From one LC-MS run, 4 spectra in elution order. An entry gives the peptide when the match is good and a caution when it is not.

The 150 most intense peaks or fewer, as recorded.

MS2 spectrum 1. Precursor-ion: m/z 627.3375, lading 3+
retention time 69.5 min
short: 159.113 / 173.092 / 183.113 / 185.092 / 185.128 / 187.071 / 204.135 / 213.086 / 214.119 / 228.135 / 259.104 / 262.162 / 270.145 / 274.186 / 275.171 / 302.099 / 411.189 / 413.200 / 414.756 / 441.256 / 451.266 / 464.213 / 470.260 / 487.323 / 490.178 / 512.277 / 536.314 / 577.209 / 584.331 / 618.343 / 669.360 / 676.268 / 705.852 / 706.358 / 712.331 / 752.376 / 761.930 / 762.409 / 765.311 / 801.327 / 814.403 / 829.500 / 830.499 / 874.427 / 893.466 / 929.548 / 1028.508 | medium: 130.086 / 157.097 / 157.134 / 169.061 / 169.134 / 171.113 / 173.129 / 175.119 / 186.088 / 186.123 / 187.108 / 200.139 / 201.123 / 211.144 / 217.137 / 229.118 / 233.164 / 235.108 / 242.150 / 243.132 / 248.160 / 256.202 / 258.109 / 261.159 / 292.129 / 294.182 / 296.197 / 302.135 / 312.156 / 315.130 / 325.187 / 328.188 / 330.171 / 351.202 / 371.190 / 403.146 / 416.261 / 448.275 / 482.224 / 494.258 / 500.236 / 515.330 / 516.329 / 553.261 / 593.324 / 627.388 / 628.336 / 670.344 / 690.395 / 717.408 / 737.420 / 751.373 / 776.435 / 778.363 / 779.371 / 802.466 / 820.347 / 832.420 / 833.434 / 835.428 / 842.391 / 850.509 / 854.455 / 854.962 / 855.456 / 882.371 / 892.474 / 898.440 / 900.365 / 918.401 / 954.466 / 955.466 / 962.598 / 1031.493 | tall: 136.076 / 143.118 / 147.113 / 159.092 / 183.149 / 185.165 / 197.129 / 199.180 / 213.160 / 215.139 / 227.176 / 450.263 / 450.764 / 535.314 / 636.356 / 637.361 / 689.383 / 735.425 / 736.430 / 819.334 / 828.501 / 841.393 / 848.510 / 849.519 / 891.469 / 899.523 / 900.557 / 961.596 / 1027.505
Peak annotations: 130.09 y_1-NH3; 147.11 y_1; 215.14 a_2; 243.13 b_2; 248.16 y_2; 302.10 internal-ADD; 312.16 b_3-H2O; 328.19 internal-DVI; 330.17 b_3; 403.15 internal-TADD; 448.28 y_4; 500.24 b_5-H2O; 535.31 y_5; 536.31 y_5 M+1; 618.34 y_6-H2O; 636.36 y_6; 637.36 y_6 M+1; 717.41 y_7-H2O; 735.43 y_7; 736.43 y_7 M+1; 801.33 b_8-H2O; 819.33 b_8; 830.50 y_8-H2O; 848.51 y_8; 849.52 y_8 M+1; 918.40 b_9; 961.60 y_9; 962.60 y_9 M+1; 1031.49 b_10
Sequence: ELSSTADDVIIVTSSLTK via the M+1 peak, very strong, 99%

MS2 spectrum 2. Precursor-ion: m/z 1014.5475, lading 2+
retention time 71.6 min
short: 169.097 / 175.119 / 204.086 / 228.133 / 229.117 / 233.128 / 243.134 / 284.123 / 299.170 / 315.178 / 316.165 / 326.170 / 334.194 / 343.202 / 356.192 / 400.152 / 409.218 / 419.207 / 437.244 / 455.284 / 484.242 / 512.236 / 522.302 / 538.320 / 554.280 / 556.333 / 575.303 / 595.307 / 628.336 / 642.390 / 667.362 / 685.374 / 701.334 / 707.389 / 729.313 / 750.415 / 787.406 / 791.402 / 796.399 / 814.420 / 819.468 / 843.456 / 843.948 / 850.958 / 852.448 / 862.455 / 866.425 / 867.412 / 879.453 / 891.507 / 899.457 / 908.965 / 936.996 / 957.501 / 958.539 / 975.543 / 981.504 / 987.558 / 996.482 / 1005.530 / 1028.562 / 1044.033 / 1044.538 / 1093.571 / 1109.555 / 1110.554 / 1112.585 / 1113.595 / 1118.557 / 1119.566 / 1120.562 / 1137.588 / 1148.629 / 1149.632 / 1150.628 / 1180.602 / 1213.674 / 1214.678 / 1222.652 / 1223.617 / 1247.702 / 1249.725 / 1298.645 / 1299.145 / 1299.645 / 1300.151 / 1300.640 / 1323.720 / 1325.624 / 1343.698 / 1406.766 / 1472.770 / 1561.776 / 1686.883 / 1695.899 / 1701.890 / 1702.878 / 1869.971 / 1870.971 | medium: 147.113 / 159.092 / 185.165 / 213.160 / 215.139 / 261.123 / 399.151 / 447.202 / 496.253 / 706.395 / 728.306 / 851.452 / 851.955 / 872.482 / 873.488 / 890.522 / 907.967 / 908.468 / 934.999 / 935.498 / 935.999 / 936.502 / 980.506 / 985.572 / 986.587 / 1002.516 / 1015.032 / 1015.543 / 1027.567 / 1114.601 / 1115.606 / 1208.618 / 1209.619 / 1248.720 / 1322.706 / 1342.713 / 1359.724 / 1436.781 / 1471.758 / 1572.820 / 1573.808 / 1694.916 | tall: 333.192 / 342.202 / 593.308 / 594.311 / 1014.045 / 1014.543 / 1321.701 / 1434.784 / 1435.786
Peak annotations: 147.11 y_1; 159.09 imm. W; 185.17 a_2; 213.16 b_2; 215.14 internal-LT; 229.12 internal-VE; 233.13 internal-PY-CO; 243.13 internal-EL; 261.12 internal-PY; 316.17 y_2-NH3; 333.19 y_2; 334.19 y_2 M+1; 342.20 b_3; 343.20 b_3 M+1; 409.22 internal-SHAL; 447.20 internal-PYW; 455.28 b_4; 496.25 y_3; 538.32 b_5-H2O; 556.33 b_5; 593.31 y_4; 594.31 y_4 M+1; 667.36 b_6-H2O; 685.37 b_6; 706.40 y_5; 796.40 b_7-H2O; 814.42 b_7; 819.47 y_6; 843.46 y_14²⁺; 890.52 y_7; 899.46 y_15-NH3²⁺; 907.97 y_15²⁺; 908.47 y_15²⁺ M+1; 908.97 y_15²⁺ M+2; 957.50 y_16²⁺; 1005.53 precursor-NH3²⁺; 1014.05 precursor²⁺; 1014.54 precursor²⁺ M+1; 1027.57 y_8; 1028.56 y_8 M+1; 1114.60 y_9; 1115.61 y_9 M+1; 1119.57 b_10-H2O; 1120.56 b_10-H2O M+1; 1137.59 b_10; 1208.62 b_11; 1209.62 b_11 M+1; 1213.67 y_10; 1214.68 y_10 M+1; 1321.70 b_12; 1322.71 b_12 M+1; 1323.72 b_12 M+2; 1342.71 y_11; 1434.78 b_13; 1435.79 b_13 M+1; 1436.78 b_13 M+2; 1471.76 y_12; 1472.77 y_12 M+1; 1572.82 y_13; 1694.92 b_15
Sequence: IVELTEEVSHALIPYWK via the M+1 peak, very strong, 99%

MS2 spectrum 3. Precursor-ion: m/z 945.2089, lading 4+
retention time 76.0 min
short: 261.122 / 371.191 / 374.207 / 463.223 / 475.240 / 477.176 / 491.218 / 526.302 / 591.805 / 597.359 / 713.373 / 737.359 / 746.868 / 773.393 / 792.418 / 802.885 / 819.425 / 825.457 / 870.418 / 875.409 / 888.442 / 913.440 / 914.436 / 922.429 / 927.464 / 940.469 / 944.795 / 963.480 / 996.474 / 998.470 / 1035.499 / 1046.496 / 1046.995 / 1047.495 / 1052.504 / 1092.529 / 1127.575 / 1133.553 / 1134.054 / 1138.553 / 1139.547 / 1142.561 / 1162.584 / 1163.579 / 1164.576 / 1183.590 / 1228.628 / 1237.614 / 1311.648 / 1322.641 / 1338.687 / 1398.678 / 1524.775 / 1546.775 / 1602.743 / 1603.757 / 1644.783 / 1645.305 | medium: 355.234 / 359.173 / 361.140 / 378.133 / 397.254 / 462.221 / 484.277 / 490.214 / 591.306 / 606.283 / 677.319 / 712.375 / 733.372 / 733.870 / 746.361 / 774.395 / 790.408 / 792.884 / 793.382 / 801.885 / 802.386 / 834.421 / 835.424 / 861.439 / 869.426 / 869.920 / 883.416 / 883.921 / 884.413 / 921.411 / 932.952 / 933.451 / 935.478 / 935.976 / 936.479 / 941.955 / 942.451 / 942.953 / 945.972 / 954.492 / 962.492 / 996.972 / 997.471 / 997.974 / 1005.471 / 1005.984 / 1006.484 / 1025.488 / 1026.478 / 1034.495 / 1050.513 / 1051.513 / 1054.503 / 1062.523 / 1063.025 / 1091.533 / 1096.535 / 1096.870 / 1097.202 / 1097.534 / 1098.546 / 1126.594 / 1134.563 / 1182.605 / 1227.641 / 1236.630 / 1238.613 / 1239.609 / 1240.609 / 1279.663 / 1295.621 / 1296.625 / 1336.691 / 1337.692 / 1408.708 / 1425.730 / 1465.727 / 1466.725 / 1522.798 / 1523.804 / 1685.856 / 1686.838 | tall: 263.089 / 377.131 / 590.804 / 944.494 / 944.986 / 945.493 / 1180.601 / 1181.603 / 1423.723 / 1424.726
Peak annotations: 261.12 internal-PY; 263.09 b_2; 359.17 internal-MNL; 374.21 internal-LPY; 377.13 b_3; 378.13 b_3 M+1; 397.25 y_3; 462.22 a_4; 463.22 a_4 M+1; 475.24 y_12³⁺; 477.18 internal-TC[Carbamidomethyl]SQ; 490.21 b_4; 491.22 b_4 M+1; 526.30 y_4; 590.80 y_9²⁺; 591.31 y_9²⁺ M+1; 591.81 y_9²⁺ M+2; 712.38 y_5; 713.37 y_5 M+1; 825.46 y_6; 834.42 y_14-H2O²⁺; 936.48 y_7-H2O; 940.47 precursor-H2O⁴⁺; 941.96 y_16-H2O²⁺; 942.45 y_16-H2O²⁺ M+1; 942.95 y_16-H2O²⁺ M+2; 954.49 y_7; 1046.50 b_19²⁺; 1047.00 b_19²⁺ M+1; 1047.50 b_19²⁺ M+2; 1096.54 y_29³⁺; 1096.87 y_29³⁺ M+1; 1097.20 y_29³⁺ M+2; 1097.53 y_29³⁺ M+3; 1162.58 y_9-H2O; 1163.58 y_9-NH3; 1164.58 y_9-NH3 M+1; 1180.60 y_9; 1181.60 y_9 M+1; 1182.61 y_9 M+2; 1279.66 y_10; 1336.69 y_11; 1337.69 y_11 M+1; 1338.69 y_11 M+2; 1423.72 y_12; 1424.73 y_12 M+1; 1425.73 y_12 M+2; 1522.80 y_13; 1523.80 y_13 M+1; 1685.86 y_14
Sequence: MMNLPYLASLHASSVTC[Carbamidomethyl]SQYVSGVPEELWEHLK via the M+1 peak, strong, 85% / another sequence or form, very weak, 15%

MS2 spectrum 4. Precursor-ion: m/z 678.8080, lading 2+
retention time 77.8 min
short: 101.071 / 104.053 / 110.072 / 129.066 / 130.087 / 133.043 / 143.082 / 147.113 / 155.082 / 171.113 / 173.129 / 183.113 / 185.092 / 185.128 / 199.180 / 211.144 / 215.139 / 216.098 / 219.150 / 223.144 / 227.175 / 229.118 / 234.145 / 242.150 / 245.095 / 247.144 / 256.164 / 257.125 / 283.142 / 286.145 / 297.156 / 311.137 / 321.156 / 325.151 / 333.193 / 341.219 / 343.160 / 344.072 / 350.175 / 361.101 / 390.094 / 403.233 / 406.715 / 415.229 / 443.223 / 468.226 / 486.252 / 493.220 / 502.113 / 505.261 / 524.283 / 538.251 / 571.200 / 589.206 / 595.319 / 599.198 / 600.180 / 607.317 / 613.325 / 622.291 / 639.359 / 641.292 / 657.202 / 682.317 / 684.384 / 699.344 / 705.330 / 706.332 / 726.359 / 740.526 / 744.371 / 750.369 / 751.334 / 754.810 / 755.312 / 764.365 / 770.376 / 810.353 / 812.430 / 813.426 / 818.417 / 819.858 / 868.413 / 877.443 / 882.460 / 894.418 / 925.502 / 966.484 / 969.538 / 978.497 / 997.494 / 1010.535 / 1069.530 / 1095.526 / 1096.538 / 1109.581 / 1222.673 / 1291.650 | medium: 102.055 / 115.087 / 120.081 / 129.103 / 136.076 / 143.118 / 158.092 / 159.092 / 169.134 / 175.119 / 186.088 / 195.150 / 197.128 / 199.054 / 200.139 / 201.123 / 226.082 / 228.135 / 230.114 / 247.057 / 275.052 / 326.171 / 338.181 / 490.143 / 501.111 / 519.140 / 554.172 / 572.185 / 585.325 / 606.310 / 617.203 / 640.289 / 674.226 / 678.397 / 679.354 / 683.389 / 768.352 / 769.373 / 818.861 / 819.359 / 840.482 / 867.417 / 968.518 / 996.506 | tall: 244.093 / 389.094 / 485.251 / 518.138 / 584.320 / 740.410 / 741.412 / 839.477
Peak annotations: 102.06 imm. E; 104.05 imm. M; 120.08 imm. F; 136.08 imm. Y; 158.09 y_1-NH3; 175.12 y_1; 201.12 internal-EV-CO; 216.10 internal-NE-CO; 219.15 internal-VF-CO; 226.08 internal-NE-H2O; 229.12 internal-EV; 244.09 internal-NE; 245.10 internal-NE M+1; 247.06 a_2; 247.14 internal-VF; 256.16 internal-VGV; 275.05 b_2; 283.14 internal-FY-CO; 311.14 internal-FY; 321.16 y_2-NH3; 325.15 internal-NEV-H2O; 338.18 y_2; 343.16 internal-NEV; 361.10 a_3; 389.09 b_3; 390.09 b_3 M+1; 403.23 internal-GVVF; 468.23 y_3-NH3; 485.25 y_3; 486.25 y_3 M+1; 490.14 a_4; 501.11 b_4-NH3; 502.11 b_4-NH3 M+1; 518.14 b_4; 519.14 b_4 M+1; 584.32 y_4; 585.33 y_4 M+1; 589.21 a_5; 599.20 b_5-H2O; 600.18 b_5-NH3; 617.20 b_5; 657.20 b_6-NH3; 674.23 b_6; 683.39 y_5; 740.41 y_6; 741.41 y_6 M+1; 839.48 y_7; 840.48 y_7 M+1; 968.52 y_8
Sequence: C[Pyro-carbamidomethyl]MNEVGVVFYR, moderate, 75% / another sequence or form, very weak, 25%

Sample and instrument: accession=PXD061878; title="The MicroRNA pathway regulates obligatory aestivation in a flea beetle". The sample was sourced from Psylliodes chrysocephalus. Recorded for this sample: material: whole body, adult females (pool of 4). Protease used: trypsin. Instrument = Q Exactive; fragmentation = HCD.